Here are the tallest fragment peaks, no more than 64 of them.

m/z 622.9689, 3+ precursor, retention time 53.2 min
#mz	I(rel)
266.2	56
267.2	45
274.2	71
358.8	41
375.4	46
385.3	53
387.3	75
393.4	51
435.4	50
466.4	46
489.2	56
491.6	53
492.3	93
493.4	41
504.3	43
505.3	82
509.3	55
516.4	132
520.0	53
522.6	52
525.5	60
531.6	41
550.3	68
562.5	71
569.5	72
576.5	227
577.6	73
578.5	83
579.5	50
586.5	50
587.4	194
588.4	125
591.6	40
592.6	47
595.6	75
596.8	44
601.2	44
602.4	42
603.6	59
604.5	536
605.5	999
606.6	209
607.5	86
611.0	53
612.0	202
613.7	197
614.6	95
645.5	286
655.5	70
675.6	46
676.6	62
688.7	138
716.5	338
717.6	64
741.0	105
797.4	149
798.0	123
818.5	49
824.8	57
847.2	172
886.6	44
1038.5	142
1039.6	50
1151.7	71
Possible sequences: {"YSLQYYM(+31.99)GLAEELVR": "90%"}
Mods: dioxidation on M7
Theoretical neutral mass: 1865.8870 Da
Matched intensity: 38%
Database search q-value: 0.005
Source protein: Pyruvate carboxylase, mitochondrial (PC, P11498)
Location: 718-732
Residues whose order the peaks leave open: Y1-Q4
Identified fragments:
mz,ion
274.2,y2
358.8,y6(2+)
387.3,y3
492.3,b4
493.4,b4 iso1
516.4,y4
520.0,b8(2+)
525.5,y9(2+)
576.5,b9(2+)
612.0,b10(2+)
645.5,y5
655.5,b5
688.7,y11(2+)
716.5,y6
717.6,y6 iso1
741.0,b12(2+)
797.4,b13(2+)
818.5,b6
847.2,b14(2+)
886.6,y8
1038.5,b8
1039.6,b8 iso1
1151.7,b9

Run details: Sample organism: Homo sapiens. Proteins were proteolysed with trypsin. Expect fragment mass errors of up to 0.5 m/z.